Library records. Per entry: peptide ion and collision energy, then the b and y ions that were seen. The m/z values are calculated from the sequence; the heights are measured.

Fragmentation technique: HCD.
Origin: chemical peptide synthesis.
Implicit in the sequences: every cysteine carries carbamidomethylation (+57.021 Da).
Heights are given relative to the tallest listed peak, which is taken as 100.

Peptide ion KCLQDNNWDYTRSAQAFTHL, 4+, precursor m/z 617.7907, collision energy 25
132.102 = 12 "y1"
269.161 = 7 "y2"
370.208 = 6 "y3"
380.176 = 2 "b6(2+)"
402.217 = 7 "b3"
432.223 = 2 "y11(3+)"
437.198 = 10 "b7(2+)"
515.775 = 4 "y9(2+)"
517.277 = 6 "y4"
530.237 = 7 "b8(2+)"
532.592 = 5 "y13(3+)"
566.299 = 21 "y10(2+)"
587.751 = 5 "b9(2+)"
588.314 = 9 "y5"
645.302 = 5 "b5"
647.831 = 53 "y11(2+)"
705.344 = 100 "y12(2+)"
716.373 = 3 "y6"
759.345 = 5 "b6"
798.384 = 31 "y13(2+)"
855.405 = 7 "y14(2+)"
873.388 = 19 "b7"

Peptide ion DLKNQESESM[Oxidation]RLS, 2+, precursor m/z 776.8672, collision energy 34
219.134 = 6 "y2"
229.118 = 21 "b2"
357.213 = 19 "b3"
375.235 = 25 "y3"
471.256 = 65 "b4"
522.270 = 10 "y4"
599.315 = 19 "b5"
609.302 = 46 "y5"
662.812 = 100 "y11(2+)"
667.804 = 17 "b11(2+)"
719.354 = 27 "y12(2+)"
724.346 = 21 "b12(2+)"
728.357 = 15 "b6"
738.345 = 19 "y6"
825.377 = 81 "y7"
954.420 = 71 "y8"
1082.478 = 65 "y9"
1178.499 = 8 "b10"
1196.521 = 96 "y10"
1324.616 = 6 "y11"

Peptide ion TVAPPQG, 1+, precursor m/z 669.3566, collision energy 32
201.123 = 3 "b2"
204.098 = 2 "y2"
272.160 = 2 "b3"
301.151 = 23 "y3"
369.213 = 1 "b4"
398.203 = 100 "y4"
469.241 = 9 "y5"

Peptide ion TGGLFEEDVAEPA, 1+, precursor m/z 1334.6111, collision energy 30
187.108 = 25 "y2"
476.250 = 16 "b5"
605.293 = 44 "b6"
734.336 = 39 "b7"
849.362 = 100 "b8"
948.431 = 32 "b9"
1019.468 = 25 "b10"
1148.511 = 20 "b11"

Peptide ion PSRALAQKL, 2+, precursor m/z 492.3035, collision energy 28
132.102 = 3 "y1"
260.197 = 26 "y2"
298.679 = 4 "b6(2+)"
341.193 = 2 "b3"
362.709 = 6 "b7(2+)"
412.230 = 2 "b4"
426.756 = 46 "b8(2+)"
459.293 = 3 "y4"
525.314 = 17 "b5"
596.352 = 30 "b6"
724.410 = 100 "b7"
852.505 = 3 "b8"
886.547 = 2 "y8"

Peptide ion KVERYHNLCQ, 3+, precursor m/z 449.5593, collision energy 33
147.076 = 83 "y1"
307.107 = 14 "y2"
407.222 = 21 "b6(2+)"
464.243 = 100 "b7(2+)"
520.785 = 80 "b8(2+)"
600.801 = 24 "b9(2+)"
813.437 = 9 "b6"
927.480 = 5 "b7"

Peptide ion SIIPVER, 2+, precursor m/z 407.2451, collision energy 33
175.119 = 40 "y1"
201.123 = 30 "b2"
250.645 = 17 "y4(2+)"
304.162 = 4 "y2"
403.230 = 8 "y3"
500.283 = 100 "y4"
613.367 = 34 "y5"